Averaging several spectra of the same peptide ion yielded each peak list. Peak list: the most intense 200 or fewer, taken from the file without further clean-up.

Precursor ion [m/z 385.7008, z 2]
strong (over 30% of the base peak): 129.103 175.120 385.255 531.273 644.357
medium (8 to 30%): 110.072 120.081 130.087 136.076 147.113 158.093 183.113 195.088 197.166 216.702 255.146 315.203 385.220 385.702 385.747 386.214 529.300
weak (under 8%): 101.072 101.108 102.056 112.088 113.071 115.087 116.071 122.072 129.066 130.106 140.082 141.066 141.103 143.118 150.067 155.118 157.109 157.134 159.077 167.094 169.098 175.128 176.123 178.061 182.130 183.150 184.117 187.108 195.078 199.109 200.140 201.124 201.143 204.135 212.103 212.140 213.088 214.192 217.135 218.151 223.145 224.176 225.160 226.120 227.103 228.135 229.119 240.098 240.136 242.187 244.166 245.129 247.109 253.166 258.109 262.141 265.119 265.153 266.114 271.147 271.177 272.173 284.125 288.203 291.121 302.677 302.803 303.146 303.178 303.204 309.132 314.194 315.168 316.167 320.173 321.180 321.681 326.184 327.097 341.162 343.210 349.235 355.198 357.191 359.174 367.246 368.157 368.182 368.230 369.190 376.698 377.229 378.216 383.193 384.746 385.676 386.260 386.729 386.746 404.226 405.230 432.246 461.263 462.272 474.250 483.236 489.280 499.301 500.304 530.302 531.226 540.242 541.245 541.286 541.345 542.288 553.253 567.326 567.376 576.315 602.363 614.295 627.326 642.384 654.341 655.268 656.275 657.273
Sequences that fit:
1. GHNPFAK	0.98
Calculated monoisotopic mass: 769.3871 Da; Intensity explained: 27%; Backbone bonds with an ion: 5 of 6; Protein match: Starvation-sensing protein RspB (rspB, P38105); Position in protein: 46-52; Order taken from the database: P4-F5
Explained peaks:
  147.113 y(1)
  218.151 y(2)
  462.272 y(4)
  576.315 y(5)
  357.191 y(6)++
  195.088 b(2)
  309.132 b(3)
  553.253 b(5)
  129.103 y(1)-H2O
  130.087 y(1)-NH3
  200.140 y(2)-H2O
  201.124 y(2)-NH3
  291.121 b(3)-H2O
  167.094 a(2)
  376.698 p-H2O++
  385.702 p++
  101.108 Imm-K
  110.072 Imm-H
  120.081 Imm-F
  130.106 y(1)-H2O M+1

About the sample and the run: Species sampled: Escherichia coli. Fragmentation mode: HCD.